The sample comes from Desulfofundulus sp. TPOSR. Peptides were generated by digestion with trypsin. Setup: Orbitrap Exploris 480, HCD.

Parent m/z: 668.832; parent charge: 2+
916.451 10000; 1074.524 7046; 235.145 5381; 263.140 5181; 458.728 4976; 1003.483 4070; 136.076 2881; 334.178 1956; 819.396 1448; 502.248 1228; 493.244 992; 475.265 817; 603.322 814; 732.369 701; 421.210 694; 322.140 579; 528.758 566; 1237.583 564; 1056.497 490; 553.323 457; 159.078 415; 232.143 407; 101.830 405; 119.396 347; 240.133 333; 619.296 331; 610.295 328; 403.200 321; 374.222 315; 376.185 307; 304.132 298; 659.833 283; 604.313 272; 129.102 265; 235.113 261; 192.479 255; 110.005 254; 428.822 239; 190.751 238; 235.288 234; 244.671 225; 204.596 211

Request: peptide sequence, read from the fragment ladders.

Precursor record: m/z 668.832 | charge 2+ | neutral mass 1335.649 Da.

We read the y series from the C-terminus, starting from water plus a proton (19.018):
y2 232.143: +213.125 = a gap that may be G + R, or N + V (this step gives no order)
y4 374.222: +142.079 = tentatively A + A
y5 475.265: +101.043 = T
y6 603.322: +128.057 = Q
y7 732.369: +129.047 = E
y8 819.396: +87.027 = S
y9 916.451: +97.055 = P
y10 1003.483: +87.032 = S
y11 1074.524: +71.041 = A
y12 1237.583: +163.059 = Y
From the last y ion to the intact peptide (MH+): 99.07 = V

b series, N-terminal end first, starting from the mass of a proton (1.007):
b2 263.140: +262.133 = a gap that may be V + Y (this step gives no order)
b3 334.178: +71.038 = A
b4 421.210: +87.032 = S

These singly charged ions give only part of the sequence: VYASPSEQT[142.079][213.125].

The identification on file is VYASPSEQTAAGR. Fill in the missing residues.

142.079: AA, 142.074 by calculation
213.125: GR, 213.123 by calculation
Its calculated mass is 1335.642 Da, and the precursor gives 1335.649.

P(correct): 99%
Assignments:
136.08: imm Y
159.08: int. AS
232.14: y2
235.15: a2
263.14: b2
304.13: int. YAS-H2O
322.14: int. YAS
334.18: b3
374.22: y4
403.20: b4-H2O
421.21: b4
458.73: y9++
475.27: y5
493.24: y10-H2O++
502.25: y10++
528.76: y11-H2O++
603.32: y6
610.30: y12-H2O++
619.30: y12++
659.83: precursor-H2O++
732.37: y7
819.40: y8
916.45: y9
1003.48: y10
1056.50: y11-H2O
1074.52: y11
1237.58: y12